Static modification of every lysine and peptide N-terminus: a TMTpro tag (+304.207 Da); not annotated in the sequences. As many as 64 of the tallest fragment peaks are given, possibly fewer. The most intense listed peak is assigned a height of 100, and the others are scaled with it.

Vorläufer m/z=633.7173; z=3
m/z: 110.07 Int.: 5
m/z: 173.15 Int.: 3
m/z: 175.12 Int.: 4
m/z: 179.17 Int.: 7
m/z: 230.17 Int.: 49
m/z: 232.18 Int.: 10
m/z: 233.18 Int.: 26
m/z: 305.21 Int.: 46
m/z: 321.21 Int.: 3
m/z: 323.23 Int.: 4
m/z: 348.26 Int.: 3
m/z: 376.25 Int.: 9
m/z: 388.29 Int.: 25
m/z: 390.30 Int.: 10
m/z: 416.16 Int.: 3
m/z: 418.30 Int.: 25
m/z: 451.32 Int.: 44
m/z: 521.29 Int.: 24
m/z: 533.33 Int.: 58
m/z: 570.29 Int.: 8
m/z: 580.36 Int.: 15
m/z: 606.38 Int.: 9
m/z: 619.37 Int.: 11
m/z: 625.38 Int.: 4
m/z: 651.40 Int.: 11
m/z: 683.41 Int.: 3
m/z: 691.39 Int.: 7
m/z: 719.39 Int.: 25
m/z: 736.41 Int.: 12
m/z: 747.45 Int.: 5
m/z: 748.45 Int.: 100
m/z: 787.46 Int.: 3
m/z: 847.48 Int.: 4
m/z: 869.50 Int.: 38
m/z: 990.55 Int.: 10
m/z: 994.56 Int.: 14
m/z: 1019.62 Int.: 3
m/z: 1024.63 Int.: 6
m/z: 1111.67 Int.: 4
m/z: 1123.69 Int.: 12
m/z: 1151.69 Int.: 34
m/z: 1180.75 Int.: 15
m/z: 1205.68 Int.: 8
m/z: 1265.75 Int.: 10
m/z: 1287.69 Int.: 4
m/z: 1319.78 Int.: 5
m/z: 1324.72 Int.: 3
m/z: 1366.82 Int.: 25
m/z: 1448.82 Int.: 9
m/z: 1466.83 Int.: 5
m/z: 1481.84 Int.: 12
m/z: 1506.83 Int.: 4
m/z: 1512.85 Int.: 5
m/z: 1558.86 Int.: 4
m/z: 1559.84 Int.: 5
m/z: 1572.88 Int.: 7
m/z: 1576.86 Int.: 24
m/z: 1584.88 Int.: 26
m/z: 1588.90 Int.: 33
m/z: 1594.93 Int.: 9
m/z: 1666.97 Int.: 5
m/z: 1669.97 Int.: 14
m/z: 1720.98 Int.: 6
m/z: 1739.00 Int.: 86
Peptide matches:
1. LDGEKPAEK (near certain, 99%)
Formula: C66[13C]21H146N14[15N]6O25
Precursor mass error: +0.3 ppm
Intensity explained: 45%
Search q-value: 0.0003
Protein: Ras-related protein Rab-27B (Rab27b, Q99P58)
Position in protein: 206-214
Species: Mus musculus
Observed mass: 1898.130 Da
Marked peaks: 305.21: tag ion, 390.30: a1, 418.30: b1, 451.32: y1, 533.33: b2, 580.36: y2, 619.37: internal GEK, 651.40: y3, 691.39: a4, 719.39: b4, 748.45: y4, 1123.69: a5, 1151.69: b5, 1180.75: y5, 1319.78: b7, 1366.82: y7, 1448.82: b8, 1481.84: y8

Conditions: Sample: Mus musculus. Conditions of this sample: strain: C57BL/6J; genotype: wild type; mixed in run: ages 6, 15, 24 and 30 months. Digest: trypsin. Run on Orbitrap Fusion Lumos.